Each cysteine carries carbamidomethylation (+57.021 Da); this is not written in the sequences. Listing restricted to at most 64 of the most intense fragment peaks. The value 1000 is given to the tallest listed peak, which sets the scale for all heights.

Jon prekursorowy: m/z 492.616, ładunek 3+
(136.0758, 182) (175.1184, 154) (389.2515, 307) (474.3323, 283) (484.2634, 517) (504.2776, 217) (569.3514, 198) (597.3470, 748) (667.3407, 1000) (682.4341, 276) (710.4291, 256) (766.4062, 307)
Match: RGAAGALLVYDITR
Certainty: confident
Mods: none
Formula: C65H110N20O19
Theoretical neutral mass: 1474.8256 Da
Matched intensity: 94%
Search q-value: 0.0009
Interpreted peaks: 136.0758 imm(Y); 175.1184 y1+; 389.2515 y3+; 484.2634 b6+; 504.2776 y4+; 569.3514 a7+; 597.3470 b7+; 667.3407 y5+; 682.4341 a8+; 710.4291 b8+; 766.4062 y6+

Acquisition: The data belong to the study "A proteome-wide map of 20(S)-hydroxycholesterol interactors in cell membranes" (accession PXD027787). The sample analysed here came from Mus musculus. Experimental condition: strain: NIH3T3; material: cell lysate; extract: biotinylated 20(S)-hydroxycholesterol probe pulldown. Proteolytic enzyme: trypsin. Peptide fragmentation: HCD.